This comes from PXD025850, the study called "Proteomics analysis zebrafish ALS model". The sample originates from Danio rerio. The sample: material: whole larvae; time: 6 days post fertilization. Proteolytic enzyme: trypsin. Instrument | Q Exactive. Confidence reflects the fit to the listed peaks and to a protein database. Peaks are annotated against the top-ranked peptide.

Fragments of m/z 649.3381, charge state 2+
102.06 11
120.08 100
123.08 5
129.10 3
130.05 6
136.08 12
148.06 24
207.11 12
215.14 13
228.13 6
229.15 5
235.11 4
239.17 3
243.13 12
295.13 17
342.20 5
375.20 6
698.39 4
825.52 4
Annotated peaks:
148.06  y1
295.13  y2
243.13  b2
342.20  b3
130.05  y1-18
698.39  b6-18
102.06  a1
215.14  a2
207.11  int(SF-28)
228.13  int(LN)
235.11  int(SF)
375.20  int(LNF)
120.08  immonium F
Top candidate: EIVLNFLSSFE
Conf.: 0.90
Other possibilities: none
Theoretical neutral mass: 1296.6602 Da
Precursor error: +1.1 ppm
Matched intensity: 88%
Cleavages seen: 4 of 10
Source protein: ATP synthase subunit alpha (atp5fa1, Q08BA1)
Protein positions: 541-551
Organism: Danio rerio
Observed mass: 1296.662 Da
Residues whose order the peaks leave open: E1-I2, L4-S9